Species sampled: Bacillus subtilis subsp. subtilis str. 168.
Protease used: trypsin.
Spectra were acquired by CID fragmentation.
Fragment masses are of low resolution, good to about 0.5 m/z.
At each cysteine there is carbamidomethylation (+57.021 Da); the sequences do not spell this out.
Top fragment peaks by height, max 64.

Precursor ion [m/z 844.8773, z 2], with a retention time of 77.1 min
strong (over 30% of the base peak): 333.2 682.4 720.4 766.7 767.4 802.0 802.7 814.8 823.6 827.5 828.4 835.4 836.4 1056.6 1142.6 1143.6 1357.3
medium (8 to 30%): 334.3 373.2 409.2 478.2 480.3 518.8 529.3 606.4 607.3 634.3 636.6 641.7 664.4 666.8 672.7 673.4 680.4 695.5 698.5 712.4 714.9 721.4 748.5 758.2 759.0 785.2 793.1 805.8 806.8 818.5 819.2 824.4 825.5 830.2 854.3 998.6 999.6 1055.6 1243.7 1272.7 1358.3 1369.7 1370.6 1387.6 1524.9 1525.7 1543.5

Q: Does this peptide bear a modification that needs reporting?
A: Yes. On the peptide: carbamylation on the N-terminus.

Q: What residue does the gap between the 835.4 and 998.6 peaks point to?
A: The two peaks differ by 163.2; this matches tyrosine (Y), residue mass 163.1.

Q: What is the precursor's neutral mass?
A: 1687.740 Da = 2 × (m/z − 1.00728).

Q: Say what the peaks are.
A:
  333.2 y3
  606.4 y5
  720.4 y6
  835.4 y7
  998.6 y8
  1055.6 y9
  1142.6 y10
  636.6 y11++
  766.7 y14++
  634.3 b6
  854.3 b8
  1243.7 b11
  818.5 y7-NH3
  529.3 b5-H2O
  673.4 b7-H2O
  1525.7 b14-NH3

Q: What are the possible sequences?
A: (carb)-ISSSESGYDNCISVK 0.85